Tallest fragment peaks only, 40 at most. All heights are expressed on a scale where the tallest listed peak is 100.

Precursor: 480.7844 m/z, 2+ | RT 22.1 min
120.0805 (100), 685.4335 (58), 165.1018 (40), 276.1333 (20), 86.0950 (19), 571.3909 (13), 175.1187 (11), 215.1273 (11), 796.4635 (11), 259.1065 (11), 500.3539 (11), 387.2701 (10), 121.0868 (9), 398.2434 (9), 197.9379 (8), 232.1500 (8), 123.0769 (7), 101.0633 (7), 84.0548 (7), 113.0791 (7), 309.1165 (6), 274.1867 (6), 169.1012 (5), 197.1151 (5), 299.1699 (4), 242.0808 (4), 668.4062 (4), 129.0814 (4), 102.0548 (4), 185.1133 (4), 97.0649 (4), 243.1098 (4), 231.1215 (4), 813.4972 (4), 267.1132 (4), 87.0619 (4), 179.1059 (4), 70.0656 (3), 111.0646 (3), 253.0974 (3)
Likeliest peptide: FQNAILVR 35% / FQNALIVR 30% / FQNALLVR 30%
These differ only by I and L, which have the same mass.
Ion assignments for the leading candidate:
m/z 86.0950: imm(L/I)
m/z 120.0805: imm(F)
m/z 175.1187: y1
m/z 243.1098: int(QN)
m/z 259.1065: b2-17
m/z 274.1867: y2
m/z 276.1333: b2
m/z 299.1699: int(NAI)
m/z 387.2701: y3
m/z 500.3539: y4
m/z 571.3909: y5
m/z 668.4062: y6-17
m/z 685.4335: y6
m/z 796.4635: y7-17
m/z 813.4972: y7

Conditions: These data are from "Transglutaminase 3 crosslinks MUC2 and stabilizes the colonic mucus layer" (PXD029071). Organism: Mus musculus. Recorded for this sample: material: colonic mucus, MUC2 gel band; genotype: Tgm3 knockout. Protein digestion was performed with trypsin. MS/MS acquired on Q Exactive HF.